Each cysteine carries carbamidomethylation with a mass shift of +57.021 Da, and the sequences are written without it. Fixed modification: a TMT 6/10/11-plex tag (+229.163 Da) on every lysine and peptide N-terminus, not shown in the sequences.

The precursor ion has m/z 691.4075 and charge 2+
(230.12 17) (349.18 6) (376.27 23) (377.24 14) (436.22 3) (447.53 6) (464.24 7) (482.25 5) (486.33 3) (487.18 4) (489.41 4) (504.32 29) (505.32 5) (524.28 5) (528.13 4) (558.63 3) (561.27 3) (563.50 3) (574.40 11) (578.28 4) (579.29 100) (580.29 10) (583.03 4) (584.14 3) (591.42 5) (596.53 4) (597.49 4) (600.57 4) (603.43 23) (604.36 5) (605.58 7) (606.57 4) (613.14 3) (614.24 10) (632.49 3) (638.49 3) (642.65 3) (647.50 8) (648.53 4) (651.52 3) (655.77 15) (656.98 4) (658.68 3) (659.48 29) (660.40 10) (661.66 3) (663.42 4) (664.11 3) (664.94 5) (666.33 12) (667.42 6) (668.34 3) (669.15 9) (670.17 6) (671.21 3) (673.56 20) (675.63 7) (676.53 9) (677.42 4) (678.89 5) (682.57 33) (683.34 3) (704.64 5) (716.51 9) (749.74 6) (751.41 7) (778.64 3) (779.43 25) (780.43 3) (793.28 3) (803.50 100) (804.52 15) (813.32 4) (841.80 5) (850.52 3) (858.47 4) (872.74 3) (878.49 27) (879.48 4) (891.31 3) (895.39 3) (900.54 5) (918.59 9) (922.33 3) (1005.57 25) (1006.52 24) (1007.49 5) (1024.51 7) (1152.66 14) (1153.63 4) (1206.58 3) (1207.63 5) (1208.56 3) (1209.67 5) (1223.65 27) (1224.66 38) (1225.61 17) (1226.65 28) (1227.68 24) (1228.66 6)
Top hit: FSDSLVQK
ID confidence: secure, 99%
PTMs: only the fixed ones | Bond coverage: 7 of 7 | Organism: Mus musculus
Explained peaks: a1 = 349.18 | y1 = 376.27 | b1 = 377.24 | a2 = 436.22 | b2 = 464.24 | y2-H2O = 486.33 | y2 = 504.32 | y2 13C = 505.32 | b3-H2O = 561.27 | b3 = 579.29 | b3 13C = 580.29 | y3 = 603.43 | y3 13C = 604.36 | b4 = 666.33 | b4 13C = 667.42 | precursor-H2O 2+ = 682.57 | y4 = 716.51 | a5 = 751.41 | b5 = 779.43 | b5 13C = 780.43 | y5 = 803.50 | y5 13C = 804.52 | a6 = 850.52 | b6 = 878.49 | b6 13C = 879.48 | y6-H2O = 900.54 | y6 = 918.59 | y7 = 1005.57

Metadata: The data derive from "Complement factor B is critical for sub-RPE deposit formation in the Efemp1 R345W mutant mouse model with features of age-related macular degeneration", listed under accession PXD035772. The sample comes from Mus musculus. Enzyme used for proteolysis: trypsin. Instrument used: Orbitrap Fusion Lumos. Fragmentation used: CID. Fragment masses are of low resolution, good to about 0.5 m/z.